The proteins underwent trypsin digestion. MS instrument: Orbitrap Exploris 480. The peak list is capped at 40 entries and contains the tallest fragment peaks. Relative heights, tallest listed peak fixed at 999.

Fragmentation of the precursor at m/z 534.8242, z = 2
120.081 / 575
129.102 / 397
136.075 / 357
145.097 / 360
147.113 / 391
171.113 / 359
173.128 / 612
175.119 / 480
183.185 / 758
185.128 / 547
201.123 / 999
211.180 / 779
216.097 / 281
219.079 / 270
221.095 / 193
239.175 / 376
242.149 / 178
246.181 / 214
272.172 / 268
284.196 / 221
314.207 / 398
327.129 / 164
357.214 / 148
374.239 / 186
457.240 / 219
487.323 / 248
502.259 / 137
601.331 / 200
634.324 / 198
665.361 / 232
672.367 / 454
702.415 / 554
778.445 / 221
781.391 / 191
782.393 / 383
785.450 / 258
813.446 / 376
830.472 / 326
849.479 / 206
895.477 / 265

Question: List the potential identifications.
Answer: VALLAVTEPR
How sure: firm

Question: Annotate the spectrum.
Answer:
* 171.11 = b2
* 175.12 = y1
* 272.17 = y2
* 284.20 = b3
* 502.26 = y4
* 601.33 = y5
* 672.37 = y6
* 785.45 = y7